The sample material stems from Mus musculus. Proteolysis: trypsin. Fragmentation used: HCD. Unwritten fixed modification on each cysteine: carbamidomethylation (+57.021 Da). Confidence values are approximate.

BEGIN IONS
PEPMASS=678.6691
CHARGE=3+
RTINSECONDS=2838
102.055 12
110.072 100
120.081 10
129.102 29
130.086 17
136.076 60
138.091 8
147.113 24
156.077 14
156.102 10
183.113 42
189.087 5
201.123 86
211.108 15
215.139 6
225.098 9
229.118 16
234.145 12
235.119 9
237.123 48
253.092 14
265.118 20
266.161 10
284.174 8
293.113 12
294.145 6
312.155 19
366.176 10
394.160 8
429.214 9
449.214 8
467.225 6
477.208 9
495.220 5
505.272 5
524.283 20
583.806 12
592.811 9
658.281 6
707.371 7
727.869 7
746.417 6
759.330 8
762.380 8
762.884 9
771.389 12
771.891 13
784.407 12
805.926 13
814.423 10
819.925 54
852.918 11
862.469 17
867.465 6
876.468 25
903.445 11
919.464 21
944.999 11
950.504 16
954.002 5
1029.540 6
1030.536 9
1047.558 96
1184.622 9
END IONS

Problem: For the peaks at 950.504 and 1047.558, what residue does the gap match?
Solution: gap=97.054; residue=proline (P); residue mass=97.053

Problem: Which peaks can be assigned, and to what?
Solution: 110.072 imm. H; 1047.558 y9; 201.123 a2; 136.076 imm. Y; 237.123 internal TY-CO; 129.102 y1-H2O; 147.113 y1; 524.283 y9²⁺; 265.118 internal TY; 312.155 b3-H2O; 130.086 y1-NH3; 229.118 b2; 950.504 y8; 211.108 b2-H2O; 253.092 internal DH; 771.891 y13²⁺ 13C; 293.113 internal YE; 102.055 a1; 771.389 y13²⁺; 234.145 y2; 583.806 y10-H2O²⁺; 852.918 y14²⁺; 903.445 y15²⁺; 120.081 imm. F; 366.176 internal LDH; 762.884 y13-H2O²⁺ 13C; 1184.622 y10; 1030.536 y9-NH3; 235.119 internal HP; 592.811 y10²⁺; 225.098 internal DH-CO; 394.160 internal TYE; 762.380 y13-H2O²⁺; 746.417 y6; 1029.540 y9-H2O; 505.272 y4; 495.220 internal ELDH

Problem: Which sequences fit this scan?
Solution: EVTYELDHPGFQIRDSK
Confidence: secure

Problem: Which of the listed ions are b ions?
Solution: b2.

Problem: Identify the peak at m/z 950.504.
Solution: For m/z 950.504, the assignment is y8: the last 8 residues (GFQIRDSK), charge 1+.